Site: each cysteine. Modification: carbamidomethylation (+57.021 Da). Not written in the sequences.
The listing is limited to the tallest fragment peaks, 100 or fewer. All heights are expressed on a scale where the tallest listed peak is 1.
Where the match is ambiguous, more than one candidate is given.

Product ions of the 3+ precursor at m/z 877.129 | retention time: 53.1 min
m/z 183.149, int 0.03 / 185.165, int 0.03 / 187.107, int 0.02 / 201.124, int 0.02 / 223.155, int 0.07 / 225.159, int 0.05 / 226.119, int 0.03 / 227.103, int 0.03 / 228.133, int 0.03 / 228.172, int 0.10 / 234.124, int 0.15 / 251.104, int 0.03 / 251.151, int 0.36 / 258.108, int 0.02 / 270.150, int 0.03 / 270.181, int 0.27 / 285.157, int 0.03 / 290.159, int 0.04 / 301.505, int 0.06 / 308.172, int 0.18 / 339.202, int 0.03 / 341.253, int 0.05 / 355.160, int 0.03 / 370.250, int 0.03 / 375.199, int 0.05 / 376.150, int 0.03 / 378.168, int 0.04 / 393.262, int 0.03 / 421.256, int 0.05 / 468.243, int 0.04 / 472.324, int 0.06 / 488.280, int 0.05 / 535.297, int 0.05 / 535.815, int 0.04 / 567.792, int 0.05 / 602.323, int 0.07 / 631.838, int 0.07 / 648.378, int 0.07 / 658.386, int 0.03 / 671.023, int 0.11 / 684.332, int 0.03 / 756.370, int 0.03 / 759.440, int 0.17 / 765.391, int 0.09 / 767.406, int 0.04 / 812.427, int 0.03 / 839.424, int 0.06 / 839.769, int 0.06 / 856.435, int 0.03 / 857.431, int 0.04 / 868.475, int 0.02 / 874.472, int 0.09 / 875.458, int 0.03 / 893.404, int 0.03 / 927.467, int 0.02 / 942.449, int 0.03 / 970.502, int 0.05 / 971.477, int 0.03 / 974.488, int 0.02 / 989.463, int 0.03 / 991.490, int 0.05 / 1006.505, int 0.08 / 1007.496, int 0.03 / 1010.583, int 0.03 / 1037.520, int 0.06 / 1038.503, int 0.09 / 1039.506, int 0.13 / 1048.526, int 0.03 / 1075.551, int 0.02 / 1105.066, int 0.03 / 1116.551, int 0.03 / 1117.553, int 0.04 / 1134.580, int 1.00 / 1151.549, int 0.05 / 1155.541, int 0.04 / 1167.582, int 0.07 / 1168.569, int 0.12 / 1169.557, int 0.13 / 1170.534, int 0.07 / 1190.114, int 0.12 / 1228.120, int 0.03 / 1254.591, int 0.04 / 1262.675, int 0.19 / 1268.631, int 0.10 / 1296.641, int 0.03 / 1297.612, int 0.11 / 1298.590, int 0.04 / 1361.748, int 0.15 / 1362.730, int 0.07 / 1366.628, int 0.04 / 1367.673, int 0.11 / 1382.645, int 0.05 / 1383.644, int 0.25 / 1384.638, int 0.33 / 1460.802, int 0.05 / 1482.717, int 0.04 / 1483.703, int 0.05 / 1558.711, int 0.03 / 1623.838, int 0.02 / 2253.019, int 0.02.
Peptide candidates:
#1 IHGLNLGADDYVVKPYDTGELLAR	99%
Modifications: none
Formula: C118H185N31O37
Source protein: Sensory transduction protein RegX3 (OGH68_27335, A0ABY6ICS3)
Position in protein: 93-116
Protein's organism: Streptomyces peucetius
Precursor neutral mass: 2628.365 Da
Residues whose order the peaks leave open: I1-H2, G7-A8, G19-E20, L21-A23
Annotated peaks:
472.32	y(4)
658.39	y(6)
759.44	y(7)
874.47	y(8)
1037.52	y(9)
1134.58	y(10)
567.79	y(10)^2+
1262.68	y(11)
631.84	y(11)^2+
1361.75	y(12)
1460.80	y(13)
812.43	y(14)^2+
927.47	y(16)^2+
991.49	y(18)^2+
1105.07	y(20)^2+
1190.11	y(22)^2+
251.15	b(2)
308.17	b(3)
421.26	b(4)
535.30	b(5)
648.38	b(6)
1006.51	b(10)
1169.56	b(11)
1268.63	b(12)
1367.67	b(13)
1228.12	b(23)^2+
856.44	y(8)-18
857.43	y(8)-17
1116.55	y(10)-18
1117.55	y(10)-17
1039.51	y(19)-17^2+
290.16	b(3)-18
989.46	b(10)-17
1151.55	b(11)-18
223.16	a(2)
393.26	a(4)
228.13	internal LN
228.17	internal VK
285.16	internal GLN
376.15	internal PYD
378.17	internal DYV

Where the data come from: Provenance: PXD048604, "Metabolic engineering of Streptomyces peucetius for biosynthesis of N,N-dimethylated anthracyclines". The sample comes from Streptomyces peucetius subsp. caesius. The proteins underwent trypsin digestion. Fragmentation by HCD; spectra measured on Q Exactive HF.